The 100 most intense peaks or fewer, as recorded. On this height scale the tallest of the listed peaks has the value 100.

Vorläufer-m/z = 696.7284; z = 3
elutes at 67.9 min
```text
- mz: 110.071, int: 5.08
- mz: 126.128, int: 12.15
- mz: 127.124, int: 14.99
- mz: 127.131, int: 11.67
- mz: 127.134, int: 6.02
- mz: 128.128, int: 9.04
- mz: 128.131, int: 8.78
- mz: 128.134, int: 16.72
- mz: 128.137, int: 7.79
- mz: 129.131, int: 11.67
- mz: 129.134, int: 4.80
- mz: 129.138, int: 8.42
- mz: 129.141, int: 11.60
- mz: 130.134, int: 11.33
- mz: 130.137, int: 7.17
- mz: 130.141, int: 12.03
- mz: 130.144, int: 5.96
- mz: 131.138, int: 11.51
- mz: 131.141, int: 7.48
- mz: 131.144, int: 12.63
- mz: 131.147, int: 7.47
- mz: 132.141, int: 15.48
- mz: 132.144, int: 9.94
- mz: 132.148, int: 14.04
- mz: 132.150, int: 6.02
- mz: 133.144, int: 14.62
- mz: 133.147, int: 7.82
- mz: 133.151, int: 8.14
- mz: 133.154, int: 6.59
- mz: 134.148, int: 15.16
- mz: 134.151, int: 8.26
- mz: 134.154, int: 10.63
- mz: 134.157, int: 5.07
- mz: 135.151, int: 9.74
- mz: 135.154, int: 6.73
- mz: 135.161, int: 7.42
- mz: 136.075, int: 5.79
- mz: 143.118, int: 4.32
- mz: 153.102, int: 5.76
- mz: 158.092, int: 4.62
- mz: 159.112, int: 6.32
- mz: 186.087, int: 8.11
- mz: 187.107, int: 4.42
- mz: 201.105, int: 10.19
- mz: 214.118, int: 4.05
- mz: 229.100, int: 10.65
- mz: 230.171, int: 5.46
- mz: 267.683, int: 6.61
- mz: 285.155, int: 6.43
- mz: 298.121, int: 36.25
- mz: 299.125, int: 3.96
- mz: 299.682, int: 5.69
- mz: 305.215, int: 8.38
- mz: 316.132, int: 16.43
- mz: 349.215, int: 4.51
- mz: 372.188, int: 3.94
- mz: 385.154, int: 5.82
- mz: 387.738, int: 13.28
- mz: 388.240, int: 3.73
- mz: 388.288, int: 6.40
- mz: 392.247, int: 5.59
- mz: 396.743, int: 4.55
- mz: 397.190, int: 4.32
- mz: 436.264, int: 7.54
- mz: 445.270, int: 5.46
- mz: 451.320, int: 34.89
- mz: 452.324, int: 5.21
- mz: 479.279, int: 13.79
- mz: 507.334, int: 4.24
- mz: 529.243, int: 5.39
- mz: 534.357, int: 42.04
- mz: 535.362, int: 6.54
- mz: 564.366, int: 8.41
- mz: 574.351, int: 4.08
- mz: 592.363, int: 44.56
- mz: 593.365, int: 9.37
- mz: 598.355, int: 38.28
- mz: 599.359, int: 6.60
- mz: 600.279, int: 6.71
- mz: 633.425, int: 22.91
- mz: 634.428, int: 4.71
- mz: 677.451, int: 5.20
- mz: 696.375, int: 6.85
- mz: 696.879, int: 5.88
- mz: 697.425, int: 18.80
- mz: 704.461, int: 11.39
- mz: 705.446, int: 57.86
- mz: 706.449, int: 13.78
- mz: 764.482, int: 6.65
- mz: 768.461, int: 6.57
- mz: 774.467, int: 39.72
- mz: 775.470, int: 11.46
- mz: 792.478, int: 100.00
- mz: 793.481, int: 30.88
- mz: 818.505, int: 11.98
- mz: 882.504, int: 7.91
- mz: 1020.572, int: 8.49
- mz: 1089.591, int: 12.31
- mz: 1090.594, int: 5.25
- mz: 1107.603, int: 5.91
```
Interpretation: [TMTpro]-SSLLSPMSVNAVM[Oxidation]K[TMTpro]
Probability correct: 0.99
Share of listed intensity explained: 91%
Order taken from the database: P6-M7
Interpreted peaks: 126.128 [tag reporter], 127.124 [tag reporter], 127.131 [tag reporter], 127.134 [tag reporter], 128.128 [tag reporter], 128.131 [tag reporter], 128.134 [tag reporter], 128.137 [tag reporter], 129.131 [tag reporter], 129.134 [tag reporter], 129.138 [tag reporter], 129.141 [tag reporter], 130.134 [tag reporter], 130.137 [tag reporter], 130.141 [tag reporter], 130.144 [tag reporter], 131.138 [tag reporter], 131.141 [tag reporter], 131.144 [tag reporter], 131.147 [tag reporter], 132.141 [tag reporter], 132.144 [tag reporter], 132.148 [tag reporter], 132.150 [tag reporter], 133.144 [tag reporter], 133.147 [tag reporter], 133.151 [tag reporter], 133.154 [tag reporter], 134.148 [tag reporter], 134.151 [tag reporter], 134.154 [tag reporter], 134.157 [tag reporter], 135.151 [tag reporter], 135.154 [tag reporter], 135.161 [tag reporter], 158.092 [internal NA-CO], 159.112 [internal SV-CO], 186.087 [internal NA], 187.107 [internal SV], 201.105 [internal PM-CO], 214.118 [internal VN], 229.100 [internal PM], 267.683 [y2-CH4SO 2+], 285.155 [internal VNA], 298.121 [internal SPM-H2O], 299.125 [internal SPM-H2O iso1], 299.682 [y2 2+], 305.215 [cleaved tag], 316.132 [internal SPM], 349.215 [y3 2+], 372.188 [internal SVNA], 392.247 [b1], 451.320 [y1], 452.324 [y1 iso1], 479.279 [b2], 529.243 [internal PMSVN], 534.357 [y2-CH4SO], 535.362 [y2-CH4SO iso1], 564.366 [a3], 574.351 [b3-H2O], 592.363 [b3], 593.365 [b3 iso1], 598.355 [y2], 599.359 [y2 iso1], 600.279 [internal PMSVNA], 633.425 [y3-CH4SO], 634.428 [y3-CH4SO iso1], 677.451 [a4], 704.461 [y4-CH4SO], 705.446 [b4], 706.449 [b4 iso1], 764.482 [a5], 768.461 [y4], 774.467 [b5-H2O], 775.470 [b5-H2O iso1], 792.478 [b5], 793.481 [b5 iso1], 818.505 [y5-CH4SO], 882.504 [y5], 1020.572 [b7], 1089.591 [b8-H2O], 1090.594 [b8-H2O iso1], 1107.603 [b8]

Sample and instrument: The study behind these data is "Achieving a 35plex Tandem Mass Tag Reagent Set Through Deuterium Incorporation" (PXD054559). Source species: Homo sapiens. Conditions of this sample: material: cells. The enzyme used for digestion was trypsin. Fragmentation was done with HCD.